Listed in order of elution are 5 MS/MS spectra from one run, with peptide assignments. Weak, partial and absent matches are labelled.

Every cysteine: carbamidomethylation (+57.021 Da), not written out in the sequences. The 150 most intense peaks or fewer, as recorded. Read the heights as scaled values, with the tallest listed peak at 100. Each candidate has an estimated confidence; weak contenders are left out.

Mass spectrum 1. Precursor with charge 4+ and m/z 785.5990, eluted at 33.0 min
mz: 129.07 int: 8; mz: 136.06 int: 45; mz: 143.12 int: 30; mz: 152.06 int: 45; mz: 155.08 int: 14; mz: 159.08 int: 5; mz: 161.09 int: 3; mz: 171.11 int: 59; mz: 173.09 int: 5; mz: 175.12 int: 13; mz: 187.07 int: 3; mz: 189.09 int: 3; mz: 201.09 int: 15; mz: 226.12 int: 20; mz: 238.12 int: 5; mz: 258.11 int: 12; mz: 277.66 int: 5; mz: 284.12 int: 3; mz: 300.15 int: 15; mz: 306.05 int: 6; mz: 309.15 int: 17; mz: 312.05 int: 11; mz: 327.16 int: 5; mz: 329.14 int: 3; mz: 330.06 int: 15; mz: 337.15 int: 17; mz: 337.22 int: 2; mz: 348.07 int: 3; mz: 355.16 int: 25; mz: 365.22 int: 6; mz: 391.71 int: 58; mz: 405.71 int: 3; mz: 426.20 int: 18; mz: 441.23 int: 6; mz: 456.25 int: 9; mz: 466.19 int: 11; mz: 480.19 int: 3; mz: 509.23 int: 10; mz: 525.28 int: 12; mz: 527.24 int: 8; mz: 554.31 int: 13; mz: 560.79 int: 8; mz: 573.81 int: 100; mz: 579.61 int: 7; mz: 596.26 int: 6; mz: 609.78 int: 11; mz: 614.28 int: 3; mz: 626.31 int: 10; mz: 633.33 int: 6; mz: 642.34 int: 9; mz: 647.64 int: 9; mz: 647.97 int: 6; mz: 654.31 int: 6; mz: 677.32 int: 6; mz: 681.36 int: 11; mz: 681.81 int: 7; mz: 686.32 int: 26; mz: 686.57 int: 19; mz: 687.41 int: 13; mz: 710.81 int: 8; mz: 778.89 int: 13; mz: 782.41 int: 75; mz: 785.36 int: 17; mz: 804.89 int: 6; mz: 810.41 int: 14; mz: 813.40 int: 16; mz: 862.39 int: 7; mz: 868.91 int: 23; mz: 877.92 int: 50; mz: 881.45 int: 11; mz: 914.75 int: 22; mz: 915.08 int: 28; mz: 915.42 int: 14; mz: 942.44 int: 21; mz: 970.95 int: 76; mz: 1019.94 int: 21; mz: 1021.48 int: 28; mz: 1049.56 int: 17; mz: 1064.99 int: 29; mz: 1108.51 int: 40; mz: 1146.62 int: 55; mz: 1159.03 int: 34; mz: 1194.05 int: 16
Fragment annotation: {"143.12": "a2", "155.08": "internal PG", "159.08": "internal TG", "161.09": "internal TS-CO", "171.11": "b2", "173.09": "internal AT", "175.12": "y1", "187.07": "internal GE", "189.09": "internal TS", "201.09": "internal AE", "226.12": "internal PGA", "258.11": "internal GAE", "277.66": "y4^2", "284.12": "internal EPG", "300.15": "b3", "329.14": "internal GAEA", "355.16": "internal AEPG", "365.22": "internal PPAV", "391.71": "y6^2", "426.20": "internal PGAEA", "525.28": "y9^2", "527.24": "internal PGAEAT", "554.31": "y4", "573.81": "y10^2", "626.31": "a7", "642.34": "y11^2", "654.31": "b7", "710.81": "y27^4", "778.89": "y14^2", "782.41": "y6", "813.40": "y15-H3PO4^2", "862.39": "y15^2", "877.92": "y16-H3PO4^2", "942.44": "y17-H3PO4^2", "970.95": "y18-H3PO4^2", "1019.94": "y18^2", "1021.48": "y19-H3PO4^2", "1049.56": "y9", "1064.99": "y20-H3PO4^2", "1108.51": "y21-H3PO4^2", "1146.62": "y10", "1159.03": "y22-H3PO4^2"}
Putative peptide: VAEPGAEATSSTGEES[Phospho]GSEHPPAVPMHNKR
Match probability: 90%
Alternatives: VAEPGAEATSSTGEESGS[Phospho]EHPPAVPMHNKR (5%)
Localization is not certain.

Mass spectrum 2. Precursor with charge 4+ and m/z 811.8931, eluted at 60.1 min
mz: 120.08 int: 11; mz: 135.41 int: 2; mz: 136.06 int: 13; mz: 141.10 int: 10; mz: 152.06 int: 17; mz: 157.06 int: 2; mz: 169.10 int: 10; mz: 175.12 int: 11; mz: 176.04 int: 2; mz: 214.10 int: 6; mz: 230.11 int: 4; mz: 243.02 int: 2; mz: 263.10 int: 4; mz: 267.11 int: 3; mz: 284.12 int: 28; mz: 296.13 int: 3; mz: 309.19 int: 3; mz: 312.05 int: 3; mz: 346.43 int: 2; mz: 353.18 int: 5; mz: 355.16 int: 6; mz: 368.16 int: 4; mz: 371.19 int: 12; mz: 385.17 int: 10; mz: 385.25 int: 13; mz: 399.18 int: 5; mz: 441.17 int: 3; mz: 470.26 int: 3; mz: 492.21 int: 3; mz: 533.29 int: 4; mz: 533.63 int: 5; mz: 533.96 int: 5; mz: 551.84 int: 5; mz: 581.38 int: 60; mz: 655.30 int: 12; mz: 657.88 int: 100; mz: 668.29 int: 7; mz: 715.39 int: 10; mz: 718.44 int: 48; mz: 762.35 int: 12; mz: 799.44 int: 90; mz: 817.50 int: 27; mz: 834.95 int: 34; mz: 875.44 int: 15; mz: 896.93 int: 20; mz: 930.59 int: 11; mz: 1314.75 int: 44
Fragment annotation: {"120.08": "Imm-F", "141.10": "internal AP-CO", "157.06": "b2-H3PO4", "169.10": "internal AP", "175.12": "y1", "230.11": "internal QT", "263.10": "internal FD", "284.12": "internal PAD", "355.16": "internal APAD", "385.17": "internal PDTA", "385.25": "y3", "492.21": "internal TQFD", "533.29": "y15^3", "533.63": "y15^3 13C", "533.96": "y15^3 13C2", "551.84": "y10^2", "581.38": "y5", "657.88": "y12^2", "715.39": "y13^2", "718.44": "y6", "799.44": "y15^2", "817.50": "y7", "834.95": "y16^2", "930.59": "y8", "1314.75": "y12"}
Putative peptide: SS[Phospho]SSQTLTQFDSNIAPADPDTAIVHPVPIR
Match probability: 25%
Alternatives: S[Phospho]SSSQTLTQFDSNIAPADPDTAIVHPVPIR (15%); SSSS[Phospho]QTLTQFDSNIAPADPDTAIVHPVPIR (15%); SSS[Phospho]SQTLTQFDSNIAPADPDTAIVHPVPIR (10%)
Localization is not certain.

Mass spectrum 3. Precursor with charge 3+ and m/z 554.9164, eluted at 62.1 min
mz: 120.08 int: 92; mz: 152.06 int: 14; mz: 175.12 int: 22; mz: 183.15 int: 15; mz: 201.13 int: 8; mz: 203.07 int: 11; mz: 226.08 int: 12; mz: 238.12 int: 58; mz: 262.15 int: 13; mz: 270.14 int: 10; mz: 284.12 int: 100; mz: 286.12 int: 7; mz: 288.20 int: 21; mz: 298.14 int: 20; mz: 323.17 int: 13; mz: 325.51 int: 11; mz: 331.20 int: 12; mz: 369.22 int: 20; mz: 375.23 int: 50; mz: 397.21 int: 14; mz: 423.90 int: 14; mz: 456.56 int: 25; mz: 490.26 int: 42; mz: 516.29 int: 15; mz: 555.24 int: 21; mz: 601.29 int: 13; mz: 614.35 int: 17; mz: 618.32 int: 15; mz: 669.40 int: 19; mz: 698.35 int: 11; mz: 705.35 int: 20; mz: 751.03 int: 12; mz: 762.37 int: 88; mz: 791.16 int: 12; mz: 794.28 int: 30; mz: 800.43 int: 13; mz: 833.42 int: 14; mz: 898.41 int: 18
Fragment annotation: {"120.08": "Imm-F", "175.12": "y1", "203.07": "b2", "262.15": "y2", "298.14": "b3-H2O", "375.23": "y3", "490.26": "y4", "601.29": "y5-NH3", "618.32": "y5", "705.35": "y6", "762.37": "y7"}
Putative peptide: DSLFSS[Phospho]LAGSQDLSR
Match probability: 50%
Alternatives: DSLFS[Phospho]SLAGSQDLSR (45%); DS[Phospho]LFSSLAGSQDLSR (5%)
Localization is not certain.

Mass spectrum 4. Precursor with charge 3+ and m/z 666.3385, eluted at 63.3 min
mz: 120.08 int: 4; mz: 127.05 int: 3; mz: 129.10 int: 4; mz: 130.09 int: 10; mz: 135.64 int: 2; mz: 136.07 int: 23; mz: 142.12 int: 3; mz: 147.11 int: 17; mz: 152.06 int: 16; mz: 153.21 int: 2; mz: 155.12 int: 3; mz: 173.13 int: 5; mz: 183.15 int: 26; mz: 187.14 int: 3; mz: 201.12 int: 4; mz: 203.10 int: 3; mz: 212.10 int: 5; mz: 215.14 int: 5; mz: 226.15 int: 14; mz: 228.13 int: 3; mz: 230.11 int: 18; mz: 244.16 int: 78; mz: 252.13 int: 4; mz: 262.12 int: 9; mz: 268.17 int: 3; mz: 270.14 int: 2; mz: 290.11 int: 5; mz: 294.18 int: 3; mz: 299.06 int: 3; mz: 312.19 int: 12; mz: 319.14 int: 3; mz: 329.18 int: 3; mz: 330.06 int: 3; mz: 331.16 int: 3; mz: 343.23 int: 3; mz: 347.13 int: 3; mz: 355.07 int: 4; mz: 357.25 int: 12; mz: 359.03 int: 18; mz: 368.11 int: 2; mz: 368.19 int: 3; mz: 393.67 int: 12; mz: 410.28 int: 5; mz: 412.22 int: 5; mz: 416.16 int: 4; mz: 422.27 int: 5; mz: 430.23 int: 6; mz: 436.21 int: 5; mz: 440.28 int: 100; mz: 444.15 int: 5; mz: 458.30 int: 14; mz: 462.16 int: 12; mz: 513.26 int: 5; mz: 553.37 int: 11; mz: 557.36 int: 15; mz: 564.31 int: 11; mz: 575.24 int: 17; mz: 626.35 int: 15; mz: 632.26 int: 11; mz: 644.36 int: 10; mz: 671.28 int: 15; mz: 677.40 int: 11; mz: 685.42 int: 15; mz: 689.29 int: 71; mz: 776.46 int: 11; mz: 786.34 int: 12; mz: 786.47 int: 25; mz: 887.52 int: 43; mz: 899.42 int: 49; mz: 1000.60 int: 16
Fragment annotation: {"127.05": "b2-H3PO4", "129.10": "y1-H2O", "130.09": "y1-NH3", "147.11": "y1", "173.13": "internal VT-CO", "187.14": "internal IT-CO", "201.12": "internal VT", "203.10": "internal TT", "212.10": "internal GGP", "215.14": "internal IT", "226.15": "y2-H2O", "228.13": "internal QV", "230.11": "internal TQ", "244.16": "y2", "290.11": "b3-H3PO4", "294.18": "internal TIP-H2O", "312.19": "internal TIP", "329.18": "internal TQV", "331.16": "internal TTQ", "347.13": "b4-H3PO4", "357.25": "y3", "430.23": "internal TTQV", "440.28": "y4-H2O", "458.30": "y4", "462.16": "b5-H3PO4", "557.36": "y5", "575.24": "b6-H3PO4", "632.26": "b7-H3PO4", "685.42": "y6", "689.29": "b8-H3PO4", "786.34": "b9-H3PO4", "786.47": "y7", "887.52": "y8", "899.42": "b10-H3PO4", "1000.60": "y9"}
Putative peptide: GS[Phospho]YGDLGGPIITTQVTIPK
Match probability: 99%
Alternatives: none in contention

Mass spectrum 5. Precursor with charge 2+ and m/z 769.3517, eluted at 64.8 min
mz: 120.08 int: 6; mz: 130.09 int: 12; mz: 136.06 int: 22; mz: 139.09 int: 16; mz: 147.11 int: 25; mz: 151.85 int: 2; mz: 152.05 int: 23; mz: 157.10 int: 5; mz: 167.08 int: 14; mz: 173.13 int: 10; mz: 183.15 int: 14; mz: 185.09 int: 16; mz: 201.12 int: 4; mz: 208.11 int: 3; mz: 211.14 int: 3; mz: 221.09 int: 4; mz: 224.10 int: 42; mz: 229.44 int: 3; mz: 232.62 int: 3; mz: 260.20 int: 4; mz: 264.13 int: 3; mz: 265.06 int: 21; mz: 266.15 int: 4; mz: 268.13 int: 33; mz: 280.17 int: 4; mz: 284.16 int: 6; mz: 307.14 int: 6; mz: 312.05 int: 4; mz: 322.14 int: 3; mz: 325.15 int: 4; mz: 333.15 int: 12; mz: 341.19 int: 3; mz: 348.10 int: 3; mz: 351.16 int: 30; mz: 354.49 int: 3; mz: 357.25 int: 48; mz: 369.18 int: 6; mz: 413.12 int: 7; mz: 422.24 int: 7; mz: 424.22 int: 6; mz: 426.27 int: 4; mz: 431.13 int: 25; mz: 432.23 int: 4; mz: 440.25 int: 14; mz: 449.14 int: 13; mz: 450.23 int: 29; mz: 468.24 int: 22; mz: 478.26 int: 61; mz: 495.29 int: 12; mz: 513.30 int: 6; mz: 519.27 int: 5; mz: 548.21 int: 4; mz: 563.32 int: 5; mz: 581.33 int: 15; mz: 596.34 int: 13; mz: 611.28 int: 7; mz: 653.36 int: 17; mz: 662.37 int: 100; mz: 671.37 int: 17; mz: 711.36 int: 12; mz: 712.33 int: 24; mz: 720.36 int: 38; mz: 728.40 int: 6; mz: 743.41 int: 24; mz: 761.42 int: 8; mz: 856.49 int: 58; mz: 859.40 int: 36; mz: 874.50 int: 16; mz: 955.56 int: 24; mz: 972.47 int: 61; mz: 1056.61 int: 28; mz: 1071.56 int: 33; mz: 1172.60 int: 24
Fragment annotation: {"120.08": "Imm-F", "130.09": "y1-NH3", "147.11": "y1", "167.08": "b2-H3PO4", "173.13": "internal TV-CO", "183.15": "internal PI-CO", "201.12": "internal TV", "211.14": "internal PI", "260.20": "y2", "265.06": "b2", "268.13": "b3-H3PO4", "348.10": "b3-H2O", "357.25": "y3", "369.18": "b4-H3PO4", "426.27": "y4-H3PO4", "449.14": "b4-H2O", "468.24": "b5-H3PO4", "513.30": "y5-H3PO4", "548.21": "b5-H2O", "581.33": "b6-H3PO4", "611.28": "y5", "712.33": "y6", "720.36": "precursor-H3PO4^2", "728.40": "b7-H3PO4", "761.42": "y7-H3PO4", "859.40": "y7", "874.50": "y8-H3PO4", "972.47": "y8", "1071.56": "y9", "1172.60": "y10"}
Putative peptide: S[Phospho]PTTVLFTSS[Phospho]PIK
Match probability: 95%
Alternatives: S[Phospho]PTTVLFTS[Phospho]SPIK (5%)
Localization is not certain.

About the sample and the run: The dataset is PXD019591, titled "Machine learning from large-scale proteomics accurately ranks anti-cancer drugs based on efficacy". Derived from Homo sapiens. Recorded for this sample: material: cancer cell line. Proteins were proteolysed with trypsin. Mass spectrometer used: Q Exactive Plus.